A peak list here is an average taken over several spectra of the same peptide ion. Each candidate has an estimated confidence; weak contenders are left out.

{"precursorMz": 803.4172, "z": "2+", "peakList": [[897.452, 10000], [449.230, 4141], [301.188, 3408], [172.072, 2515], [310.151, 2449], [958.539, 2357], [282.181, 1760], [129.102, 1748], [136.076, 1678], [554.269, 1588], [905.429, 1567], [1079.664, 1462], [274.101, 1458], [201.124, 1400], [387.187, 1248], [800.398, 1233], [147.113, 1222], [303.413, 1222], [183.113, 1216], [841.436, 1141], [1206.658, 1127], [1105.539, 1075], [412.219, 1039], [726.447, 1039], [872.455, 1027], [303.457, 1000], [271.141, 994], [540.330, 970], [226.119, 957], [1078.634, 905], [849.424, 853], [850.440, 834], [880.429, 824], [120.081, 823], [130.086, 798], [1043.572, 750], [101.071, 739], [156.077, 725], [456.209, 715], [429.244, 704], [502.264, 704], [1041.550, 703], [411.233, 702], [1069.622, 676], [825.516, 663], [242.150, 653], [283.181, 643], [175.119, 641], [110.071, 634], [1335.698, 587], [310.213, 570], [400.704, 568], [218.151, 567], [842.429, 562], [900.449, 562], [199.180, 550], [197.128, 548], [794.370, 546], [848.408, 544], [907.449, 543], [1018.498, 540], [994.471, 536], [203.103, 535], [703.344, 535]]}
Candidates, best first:
* GNVEYWV[+31.9898]ALIQPGK (prob. 0.99)
Elemental formula: C74H112N18O22; Calculated mass: 1604.8199 Da; Bonds covered: 7 of 13; Organism: Escherichia coli
Fragment assignments: 101.071: imm Q, 129.102: y_1-H2O, 130.086: y_1-NH3, 136.076: imm Y, 147.113: y_1, 172.072: b_2, 271.141: b_3, 283.181: y_3-H2O, 301.188: y_3, 411.233: y_4-H2O, 412.219: y_4-NH3, 429.244: y_4, 502.264: internal WV[+31.9898]AL, 726.447: y_7, 1206.658: y_10, 1335.698: y_11

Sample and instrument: organism=Escherichia coli. Fragmented using HCD.